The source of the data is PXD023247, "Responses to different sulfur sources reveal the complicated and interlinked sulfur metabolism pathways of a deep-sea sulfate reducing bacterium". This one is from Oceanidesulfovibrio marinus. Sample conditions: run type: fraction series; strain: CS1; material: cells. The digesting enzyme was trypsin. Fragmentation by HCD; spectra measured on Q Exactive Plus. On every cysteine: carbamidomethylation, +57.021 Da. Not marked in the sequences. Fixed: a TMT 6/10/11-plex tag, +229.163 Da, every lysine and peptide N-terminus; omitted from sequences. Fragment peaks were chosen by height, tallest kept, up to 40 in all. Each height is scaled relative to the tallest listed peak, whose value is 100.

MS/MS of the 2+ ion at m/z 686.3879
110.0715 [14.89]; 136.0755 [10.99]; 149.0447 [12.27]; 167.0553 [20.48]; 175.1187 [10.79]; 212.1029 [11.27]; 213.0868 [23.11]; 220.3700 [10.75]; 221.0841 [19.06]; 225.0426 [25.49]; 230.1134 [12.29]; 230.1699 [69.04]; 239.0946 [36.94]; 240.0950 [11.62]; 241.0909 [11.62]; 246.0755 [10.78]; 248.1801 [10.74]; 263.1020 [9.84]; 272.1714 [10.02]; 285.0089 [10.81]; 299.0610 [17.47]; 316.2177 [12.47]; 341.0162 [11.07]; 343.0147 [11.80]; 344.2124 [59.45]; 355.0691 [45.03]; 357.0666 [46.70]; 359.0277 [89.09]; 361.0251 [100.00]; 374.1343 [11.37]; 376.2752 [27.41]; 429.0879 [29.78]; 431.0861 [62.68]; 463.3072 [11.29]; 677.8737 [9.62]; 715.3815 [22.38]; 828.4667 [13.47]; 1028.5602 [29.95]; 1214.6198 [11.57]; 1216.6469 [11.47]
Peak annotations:
y1 +K: 376.2752
y2 +S: 463.3072
y7: 1028.5602
b1 +N: 344.2124
a1: 316.2177
precursor-17(2+): 677.8737
immonium Y: 136.0755
cleaved tag: 230.1699
Best match: NPSYAFSK (90%)
PTMs: only the fixed ones; Formula: C58[13C]8H100N12[15N]2O17; Calculated mass: 1370.7600 Da; Precursor mass error: +0.9 ppm; Share of listed intensity explained: 23%; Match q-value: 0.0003